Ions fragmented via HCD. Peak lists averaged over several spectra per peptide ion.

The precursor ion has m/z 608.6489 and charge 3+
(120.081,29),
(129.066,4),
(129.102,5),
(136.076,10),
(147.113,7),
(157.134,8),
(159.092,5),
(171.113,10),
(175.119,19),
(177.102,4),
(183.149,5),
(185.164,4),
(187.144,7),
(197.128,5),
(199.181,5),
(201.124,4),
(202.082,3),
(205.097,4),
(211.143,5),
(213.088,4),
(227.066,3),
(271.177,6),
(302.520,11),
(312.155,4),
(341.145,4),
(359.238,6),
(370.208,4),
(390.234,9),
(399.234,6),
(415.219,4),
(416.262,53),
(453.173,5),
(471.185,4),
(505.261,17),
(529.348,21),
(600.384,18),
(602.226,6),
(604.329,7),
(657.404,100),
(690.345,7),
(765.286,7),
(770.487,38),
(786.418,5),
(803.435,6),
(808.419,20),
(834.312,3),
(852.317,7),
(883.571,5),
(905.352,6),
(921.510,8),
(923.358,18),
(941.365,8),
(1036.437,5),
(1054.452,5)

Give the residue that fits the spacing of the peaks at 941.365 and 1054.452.
A difference of 113.087 is observed; it matches leucine or isoleucine (L/I), residue mass 113.084.

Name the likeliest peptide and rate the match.
AGTGSDMYSAIIGAIGALR - 99%

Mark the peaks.
657.404: y7+, 416.262: y4+, 770.487: y8+, 529.348: y5+, 175.119: y1+, 923.358: b10-H2O+, 600.384: y6+, 136.076: imm(Y), 171.113: int IG, 941.365: b10+, 852.317: b9-H2O+, 765.286: b8-H2O+, 271.177: y2-NH3+, 359.238: y3+, 602.226: b7-H2O+, 399.234: y4-NH3+, 883.571: y9+, 453.173: int MYSA, 1036.437: b11-H2O+, 1054.452: b11+, 471.185: b6-H2O+, 129.066: b2+

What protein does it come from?
2-methylcitrate synthase (prpC, P31660), residues 213 to 231.

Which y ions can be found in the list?
y1, y3, y4, y5, y6, y7, y8 and y9.

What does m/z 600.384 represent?
m/z 600.384, ion y6+, the last 6 residues (AIGALR), charge 1+.